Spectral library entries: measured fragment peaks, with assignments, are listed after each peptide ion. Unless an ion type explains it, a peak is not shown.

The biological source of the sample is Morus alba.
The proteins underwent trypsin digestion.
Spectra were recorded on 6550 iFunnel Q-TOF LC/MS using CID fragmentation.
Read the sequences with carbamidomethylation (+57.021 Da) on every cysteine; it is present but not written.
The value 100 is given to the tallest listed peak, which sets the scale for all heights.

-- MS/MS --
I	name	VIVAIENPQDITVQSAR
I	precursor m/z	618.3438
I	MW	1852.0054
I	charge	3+
# Product m/z  I(rel)  assignment
70.06  21  Imm-P
72.08  25  Imm-V
74.06  8  Imm-T
86.10  46  Imm-L/I
87.05  8  Imm-N
175.12  14  y1
185.16  100  a2
201.12  16  int(TV)
213.16  54  b2
243.13  10  int(IE)
312.23  12  b3
383.27  27  b4
413.23  14  int(VAIE)
461.24  16  y4
496.35  24  b5
549.29  11  y10-NH3++
557.79  60  y10++
560.31  19  y5
625.40  14  b6
661.36  51  y6
735.87  8  y13++
739.42  9  b7
774.44  16  y7
812.41  12  y15-NH3++
820.93  24  y15++
889.47  18  y8
1114.58  29  y10
Probability correct: 0.99